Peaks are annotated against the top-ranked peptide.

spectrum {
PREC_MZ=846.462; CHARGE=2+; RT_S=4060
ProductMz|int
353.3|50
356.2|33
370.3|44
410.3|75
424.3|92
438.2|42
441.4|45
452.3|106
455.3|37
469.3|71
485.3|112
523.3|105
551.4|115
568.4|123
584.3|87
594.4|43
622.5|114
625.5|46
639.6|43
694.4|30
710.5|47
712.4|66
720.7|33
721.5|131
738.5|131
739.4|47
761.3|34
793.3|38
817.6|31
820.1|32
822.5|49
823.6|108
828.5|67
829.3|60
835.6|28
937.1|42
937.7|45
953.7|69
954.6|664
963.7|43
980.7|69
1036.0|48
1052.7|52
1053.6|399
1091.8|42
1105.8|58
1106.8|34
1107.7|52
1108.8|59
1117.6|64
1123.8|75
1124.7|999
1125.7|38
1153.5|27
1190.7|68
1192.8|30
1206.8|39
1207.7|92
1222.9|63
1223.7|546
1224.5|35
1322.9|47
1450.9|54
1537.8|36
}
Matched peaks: 1124.7 [y(10)], 954.6 [y(8)], 1223.7 [y(11)], 1053.6 [y(9)], 721.5 [b(8)-17], 738.5 [b(8)], 568.4 [b(6)], 551.4 [b(6)-17], 622.5 [b(7)-17], 485.3 [y(4)], 823.6 [y(7)-17], 452.3 [b(5)-17], 1207.7 [b(12)], 584.3 [y(5)], 469.3 [b(5)], 980.7 [b(10)], 1190.7 [b(12)-17], 712.4 [y(6)], 1107.7 [y(10)-17], 353.3 [y(3)-17], 822.5 [y(7)-18], 1322.9 [b(13)], 739.4 [b(8) M+1], 710.5 [a(8)], 441.4 [a(5)], 370.3 [y(3)], 639.6 [b(7)], 963.7 [b(10)-17], 1091.8 [b(11)-17], 1125.7 [y(10) M+1], 1537.8 [b(15)], 356.2 [b(4)], 694.4 [y(6)-18], 835.6 [b(9)-17]
Matches:
1. LGANIVAVNQQVDQSK[+8.0142], confident, 99%
Modifications: a heavy SILAC label on K16
Explained intensity: 75%
Cleavages seen: 10 of 15
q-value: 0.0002
Protein match: Iron compound ABC transporter, iron compound-binding protein (NWMN_2185, A0A0H3KA04)
Species: Staphylococcus aureus
Stretches of unproven order: L1-N4, N9-Q10, Q14-S15

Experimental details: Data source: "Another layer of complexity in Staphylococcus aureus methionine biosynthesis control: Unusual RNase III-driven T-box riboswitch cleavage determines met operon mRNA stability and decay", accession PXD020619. Species: Staphylococcus aureus subsp. aureus str. Newman. Proteins were cut into peptides with trypsin. Fragmentation: CID. Fragment tolerance: 0.5 m/z.